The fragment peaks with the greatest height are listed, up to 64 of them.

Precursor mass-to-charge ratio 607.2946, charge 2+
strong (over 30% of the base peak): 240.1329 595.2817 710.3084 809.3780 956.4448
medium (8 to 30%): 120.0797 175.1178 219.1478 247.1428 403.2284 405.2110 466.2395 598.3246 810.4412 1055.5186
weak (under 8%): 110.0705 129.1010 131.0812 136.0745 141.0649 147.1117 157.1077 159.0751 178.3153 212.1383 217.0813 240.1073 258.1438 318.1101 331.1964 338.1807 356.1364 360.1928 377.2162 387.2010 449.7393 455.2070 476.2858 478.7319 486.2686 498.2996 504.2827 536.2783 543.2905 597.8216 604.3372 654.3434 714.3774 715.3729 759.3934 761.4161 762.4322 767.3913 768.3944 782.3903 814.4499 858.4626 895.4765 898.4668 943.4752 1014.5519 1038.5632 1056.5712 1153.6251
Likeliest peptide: GTVFVDEGAYR (confidence 99%)
Calculated monoisotopic mass: 1212.5775 Da
Precursor error: -2.4 ppm
Bonds covered: 8 of 10
Measured neutral mass: 1212.575 Da
Residues whose order the peaks leave open: G1-T2, G8-A9
Ion assignments: immonium F (120.0797), a2 (131.0812), immonium Y (136.0745), b2-H2O (141.0649), y1-H2O (157.1077), b2 (159.0751), y1 (175.1178), VF-CO internal (219.1478), b3-H2O (240.1329), VF internal (247.1428), b3 (258.1438), y2 (338.1807), a4 (377.2162), b4-H2O (387.2010), b4 (405.2110), y4 (466.2395), a5 (476.2858), y8 2+ (478.7319), b5-H2O (486.2686), b5 (504.2827), y5 (595.2817), y6 (710.3084), y7 (809.3780), y8 (956.4448), y9 (1055.5186)

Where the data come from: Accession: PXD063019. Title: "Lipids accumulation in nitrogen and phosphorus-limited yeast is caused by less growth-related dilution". The study's record names Yarrowia lipolytica and Rhodotorula toruloides. Protease used: trypsin. Method used for fragmentation: HCD.